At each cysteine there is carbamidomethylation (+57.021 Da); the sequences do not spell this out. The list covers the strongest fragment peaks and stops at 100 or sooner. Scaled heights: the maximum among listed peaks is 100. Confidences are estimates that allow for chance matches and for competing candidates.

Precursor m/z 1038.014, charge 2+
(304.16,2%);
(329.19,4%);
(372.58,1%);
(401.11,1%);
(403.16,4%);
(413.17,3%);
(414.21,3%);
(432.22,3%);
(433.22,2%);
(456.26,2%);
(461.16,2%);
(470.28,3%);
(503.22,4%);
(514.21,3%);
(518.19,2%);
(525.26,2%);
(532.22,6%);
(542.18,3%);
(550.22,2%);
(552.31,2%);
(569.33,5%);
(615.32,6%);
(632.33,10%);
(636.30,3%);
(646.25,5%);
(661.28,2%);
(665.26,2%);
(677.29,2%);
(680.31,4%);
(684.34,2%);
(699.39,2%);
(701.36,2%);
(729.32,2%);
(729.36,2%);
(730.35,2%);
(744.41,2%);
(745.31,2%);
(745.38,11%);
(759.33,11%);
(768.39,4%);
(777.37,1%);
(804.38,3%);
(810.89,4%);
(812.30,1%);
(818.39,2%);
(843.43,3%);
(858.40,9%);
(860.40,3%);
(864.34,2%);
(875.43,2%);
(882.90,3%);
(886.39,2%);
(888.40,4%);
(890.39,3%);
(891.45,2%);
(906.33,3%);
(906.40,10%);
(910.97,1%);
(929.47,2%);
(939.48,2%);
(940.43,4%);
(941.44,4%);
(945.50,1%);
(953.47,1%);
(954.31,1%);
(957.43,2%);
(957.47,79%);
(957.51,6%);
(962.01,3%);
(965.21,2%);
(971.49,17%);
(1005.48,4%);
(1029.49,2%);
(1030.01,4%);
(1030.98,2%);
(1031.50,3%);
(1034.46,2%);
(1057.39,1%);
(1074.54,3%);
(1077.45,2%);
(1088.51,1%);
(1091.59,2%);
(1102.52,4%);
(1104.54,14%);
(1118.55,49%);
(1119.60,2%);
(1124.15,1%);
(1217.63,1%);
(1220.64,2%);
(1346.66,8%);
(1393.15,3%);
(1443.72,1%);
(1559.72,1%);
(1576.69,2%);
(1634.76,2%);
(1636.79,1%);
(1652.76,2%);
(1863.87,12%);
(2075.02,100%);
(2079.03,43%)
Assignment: VIDLQCELFPNNSLQER - firm, 99%
Mods: only the fixed ones | Bonds covered: 9 of 16 | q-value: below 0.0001 | Protein: Putative cysteine ligase BshC (bshC, A5F9Z4) | Position in protein: 478-494 | Organism: Flavobacterium johnsoniae | Precursor neutral mass: 2074.013 Da | Order taken from the database: V1-L4, P10-N12, S13-L14, E16-R17
Fragment assignments: 304.16 -> y2, 432.22 -> y3, 632.33 -> y5, 957.47 -> y8, 1104.54 -> y9, 1217.63 -> y10, 1346.66 -> y11, 1634.76 -> y13, 569.33 -> b5, 729.36 -> b6, 858.40 -> b7, 971.49 -> b8, 1118.55 -> b9, 1443.72 -> b12, 414.21 -> y3-H2O, 615.32 -> y5-NH3, 939.48 -> y8-H2O, 940.43 -> y8-NH3, 552.31 -> b5-NH3, 953.47 -> b8-H2O, 701.36 -> a6, 1029.49 -> precursor-NH3++, 2075.02 -> precursor, 403.16 -> internal CEL, 413.17 -> internal PNNS

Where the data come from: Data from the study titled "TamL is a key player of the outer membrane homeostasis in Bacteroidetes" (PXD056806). Organism(s): Flavobacterium johnsoniae. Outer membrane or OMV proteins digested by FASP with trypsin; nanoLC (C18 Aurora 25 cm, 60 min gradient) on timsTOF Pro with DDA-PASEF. Sample conditions: medium: CYE medium. Proteolysis was carried out with trypsin. Measured on timsTOF Pro.